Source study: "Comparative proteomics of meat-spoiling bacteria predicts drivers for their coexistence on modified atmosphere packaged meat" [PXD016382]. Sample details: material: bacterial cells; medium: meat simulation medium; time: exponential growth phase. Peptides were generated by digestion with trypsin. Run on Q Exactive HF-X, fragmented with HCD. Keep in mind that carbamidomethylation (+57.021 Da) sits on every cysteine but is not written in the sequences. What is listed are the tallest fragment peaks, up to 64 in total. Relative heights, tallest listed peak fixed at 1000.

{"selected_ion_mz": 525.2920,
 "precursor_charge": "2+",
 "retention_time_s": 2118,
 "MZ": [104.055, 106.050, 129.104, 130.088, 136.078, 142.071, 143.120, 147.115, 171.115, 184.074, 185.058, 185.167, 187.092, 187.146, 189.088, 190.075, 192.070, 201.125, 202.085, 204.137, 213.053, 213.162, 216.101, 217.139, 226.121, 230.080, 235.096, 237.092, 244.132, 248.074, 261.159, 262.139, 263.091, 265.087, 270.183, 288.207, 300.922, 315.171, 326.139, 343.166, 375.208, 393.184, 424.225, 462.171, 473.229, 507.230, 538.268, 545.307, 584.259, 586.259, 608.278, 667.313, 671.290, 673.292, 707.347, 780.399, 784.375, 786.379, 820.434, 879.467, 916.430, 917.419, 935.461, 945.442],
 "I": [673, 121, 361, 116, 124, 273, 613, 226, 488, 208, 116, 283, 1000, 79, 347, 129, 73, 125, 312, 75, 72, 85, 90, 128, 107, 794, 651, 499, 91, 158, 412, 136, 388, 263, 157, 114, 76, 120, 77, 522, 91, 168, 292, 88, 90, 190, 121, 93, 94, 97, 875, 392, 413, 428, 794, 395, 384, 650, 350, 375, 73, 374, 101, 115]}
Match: AVVIENYGGK (0.99)
Modified residues: none | Monoisotopic mass: 1048.5553 Da | Precursor mass error: +13.5 ppm | Matched intensity: 24% | Backbone bonds with an ion: 8 of 9 | Neutral mass: 1048.569 Da | Order not shown by the fragments: A1-V2
Annotation: 129.10 -> y1-H2O; 130.09 -> y1-NH3; 136.08 -> immonium Y; 143.12 -> a2; 147.12 -> y1; 171.12 -> b2; 204.14 -> y2; 244.13 -> y3-NH3; 261.16 -> y3; 270.18 -> b3; 424.23 -> y4; 538.27 -> y5; 667.31 -> y6; 780.40 -> y7; 879.47 -> y8